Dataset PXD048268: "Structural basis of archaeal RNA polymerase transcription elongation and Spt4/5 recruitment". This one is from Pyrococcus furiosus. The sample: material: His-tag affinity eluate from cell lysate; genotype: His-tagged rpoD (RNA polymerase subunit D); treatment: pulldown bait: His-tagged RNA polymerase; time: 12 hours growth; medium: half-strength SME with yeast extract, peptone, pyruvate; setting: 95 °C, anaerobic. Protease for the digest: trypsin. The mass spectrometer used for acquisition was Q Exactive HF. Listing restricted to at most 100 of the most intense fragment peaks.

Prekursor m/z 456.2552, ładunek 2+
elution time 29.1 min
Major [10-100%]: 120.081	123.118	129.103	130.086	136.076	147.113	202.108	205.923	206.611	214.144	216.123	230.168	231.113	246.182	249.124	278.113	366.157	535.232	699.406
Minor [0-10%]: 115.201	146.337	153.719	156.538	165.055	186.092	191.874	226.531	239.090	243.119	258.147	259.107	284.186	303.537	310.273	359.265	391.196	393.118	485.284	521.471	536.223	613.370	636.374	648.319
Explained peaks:
mz,ion
147.113,y1
246.182,y2
359.265,y3
636.374,y6
129.103,y1-H2O
130.086,y1-NH3
259.107,b2-NH3
535.232,b5-H2O
536.223,b5-NH3
648.319,b6-H2O
278.113,internal GGY
391.196,internal GGYL
120.081,immonium F
136.076,immonium Y
Possible peptides:
  QFGGYLVK, probability 98%
Mass error: +5.0 ppm
Backbone bonds with an ion: 4 of 7
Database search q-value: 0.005
From protein: Large ribosomal subunit protein uL18 (rpl18, Q9HH80)
Organism: Pyrococcus furiosus